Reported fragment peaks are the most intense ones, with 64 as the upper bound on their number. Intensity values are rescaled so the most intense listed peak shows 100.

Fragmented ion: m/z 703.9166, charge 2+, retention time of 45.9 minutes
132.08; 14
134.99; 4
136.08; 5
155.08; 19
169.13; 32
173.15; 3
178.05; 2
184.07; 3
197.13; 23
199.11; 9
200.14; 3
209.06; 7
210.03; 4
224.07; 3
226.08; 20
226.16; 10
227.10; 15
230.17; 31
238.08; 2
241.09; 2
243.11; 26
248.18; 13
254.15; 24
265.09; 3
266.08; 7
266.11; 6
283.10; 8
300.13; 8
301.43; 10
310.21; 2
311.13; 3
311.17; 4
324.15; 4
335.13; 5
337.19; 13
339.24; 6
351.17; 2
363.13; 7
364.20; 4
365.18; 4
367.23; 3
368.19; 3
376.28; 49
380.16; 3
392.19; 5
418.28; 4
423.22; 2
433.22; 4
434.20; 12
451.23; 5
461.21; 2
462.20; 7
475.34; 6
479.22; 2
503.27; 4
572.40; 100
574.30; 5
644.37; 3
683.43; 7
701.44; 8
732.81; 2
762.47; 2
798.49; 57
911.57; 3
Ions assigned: 155.08 -> int. GP, 169.13 -> int. PV-CO, 197.13 -> int. PV, 199.11 -> int. PE-CO, 226.08 -> b2-NH3, 227.10 -> int. PE, 230.17 -> intact tag, 243.11 -> b2, 254.15 -> int. GPV, 283.10 -> b3-NH3, 300.13 -> b3, 310.21 -> int. PVI, 324.15 -> int. PEP, 367.23 -> int. GPVI, 376.28 -> y1, 380.16 -> b4-NH3, 423.22 -> int. PEPV, 475.34 -> y2, 479.22 -> b5-NH3, 572.40 -> y3, 683.43 -> y4-H2O, 701.44 -> y4, 798.49 -> y5, 911.57 -> y6
Best candidate: NQGPVIPEPVK(+229.16)
Confidence: 99%
PTMs: a TMT 6/10/11-plex tag on K11
Share of listed intensity explained: 69%
Bond coverage: 8 of 10
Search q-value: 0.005
Protein match: Microtubule-associated protein 6 (Map6, Q7TSJ2)
Organism: Mus musculus
Precursor neutral mass: 1405.819 Da

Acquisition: The sample derives from Mus musculus. The sample: run type: fraction series; material: hippocampus; time: 12 months of age; extract: RIPA-insoluble fraction (8 M urea, 2% SDS); tmt mix: wild type and N40K transgenic; fraction: 29. Digestion of the proteins employed trypsin. The measurements used Q Exactive HF as the mass spectrometer and HCD for fragmentation.